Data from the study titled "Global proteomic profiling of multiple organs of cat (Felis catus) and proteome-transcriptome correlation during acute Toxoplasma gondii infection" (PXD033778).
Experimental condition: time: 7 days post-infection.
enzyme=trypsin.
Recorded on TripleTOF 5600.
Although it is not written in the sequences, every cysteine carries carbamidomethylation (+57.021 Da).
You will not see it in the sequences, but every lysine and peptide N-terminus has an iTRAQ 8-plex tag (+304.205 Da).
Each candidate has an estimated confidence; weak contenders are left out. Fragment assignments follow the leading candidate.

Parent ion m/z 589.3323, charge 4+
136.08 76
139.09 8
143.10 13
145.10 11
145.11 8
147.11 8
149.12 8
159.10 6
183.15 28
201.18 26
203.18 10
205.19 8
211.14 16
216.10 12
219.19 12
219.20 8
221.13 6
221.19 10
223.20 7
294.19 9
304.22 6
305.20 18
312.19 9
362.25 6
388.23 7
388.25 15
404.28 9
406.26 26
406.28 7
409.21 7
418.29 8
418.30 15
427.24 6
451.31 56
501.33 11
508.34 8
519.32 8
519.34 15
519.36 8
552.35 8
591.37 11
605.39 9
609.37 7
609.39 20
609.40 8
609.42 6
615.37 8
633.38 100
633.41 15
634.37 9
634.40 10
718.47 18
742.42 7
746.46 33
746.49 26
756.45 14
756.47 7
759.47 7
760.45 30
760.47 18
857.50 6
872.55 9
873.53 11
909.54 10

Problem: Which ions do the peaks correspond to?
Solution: 451.31: y_1 | 609.39: y_3 | 756.45: y_4 | 857.50: y_5 | 406.26: b_1 | 519.34: b_2 | 633.38: b_3 | 746.46: b_4 | 909.54: b_5 | 591.37: y_3-H2O | 501.33: b_2-H2O | 615.37: b_3-H2O | 605.39: a_3 | 183.15: int(PL-CO) | 211.14: int(PL) | 312.19: int(PLT) | 136.08: imm Y

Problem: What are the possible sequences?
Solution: TINLYPLTNYTFGTK, probability 99%

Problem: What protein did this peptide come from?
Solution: Cleavage and polyadenylation specificity factor subunit 5 (NUDT21, A0ABI7W0Y5), residues 36 to 50.

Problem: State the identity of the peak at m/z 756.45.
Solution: That peak, m/z 756.45, is y_4: the last 4 residues (FGTK), charge 1+.